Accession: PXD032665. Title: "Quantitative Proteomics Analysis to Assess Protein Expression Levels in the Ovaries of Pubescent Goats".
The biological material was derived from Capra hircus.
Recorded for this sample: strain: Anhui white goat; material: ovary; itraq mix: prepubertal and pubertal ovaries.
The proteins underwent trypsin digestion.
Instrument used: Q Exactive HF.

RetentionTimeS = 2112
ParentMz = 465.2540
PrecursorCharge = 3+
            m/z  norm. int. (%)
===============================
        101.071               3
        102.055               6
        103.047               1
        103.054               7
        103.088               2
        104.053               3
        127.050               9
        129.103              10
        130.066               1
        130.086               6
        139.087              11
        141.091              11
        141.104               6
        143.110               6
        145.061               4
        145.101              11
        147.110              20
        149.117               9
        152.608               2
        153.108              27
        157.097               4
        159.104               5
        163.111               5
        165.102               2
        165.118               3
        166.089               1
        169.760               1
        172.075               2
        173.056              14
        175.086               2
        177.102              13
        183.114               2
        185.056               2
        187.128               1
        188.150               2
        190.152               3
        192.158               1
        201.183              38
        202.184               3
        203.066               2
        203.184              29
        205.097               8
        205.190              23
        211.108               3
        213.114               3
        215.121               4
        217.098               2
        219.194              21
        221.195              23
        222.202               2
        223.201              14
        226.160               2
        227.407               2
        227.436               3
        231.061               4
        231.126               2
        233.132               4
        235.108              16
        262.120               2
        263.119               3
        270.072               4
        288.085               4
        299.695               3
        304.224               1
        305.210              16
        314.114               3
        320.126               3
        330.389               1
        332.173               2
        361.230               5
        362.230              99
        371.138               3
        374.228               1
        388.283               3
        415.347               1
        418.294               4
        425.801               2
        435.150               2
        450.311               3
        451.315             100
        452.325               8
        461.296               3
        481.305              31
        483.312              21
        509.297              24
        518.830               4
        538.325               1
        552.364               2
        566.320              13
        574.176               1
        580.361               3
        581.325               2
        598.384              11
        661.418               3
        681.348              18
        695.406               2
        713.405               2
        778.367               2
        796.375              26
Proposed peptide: [+304.2054]-GFGDDFK[+304.2054], 98%
Elemental formula: C50[13C]14H96N14[15N]2O18 | Calculated mass: 1392.7499 Da | Matched intensity: 40% | Protein: Beta-hexosaminidase (HEXA, A0A8C2PIQ2) | Position in protein: 343-349 | Order not shown by the fragments: none
What each peak is: 451.315 = y1; 226.160 = y1^2+; 598.384 = y2; 299.695 = y2^2+; 713.405 = y3; 362.230 = b1; 509.297 = b2; 566.320 = b3; 681.348 = b4; 796.375 = b5; 695.406 = y3-H2O; 778.367 = b5-H2O; 481.305 = a2; 538.325 = a3; 435.150 = int FGDD; 305.210 = cleaved tag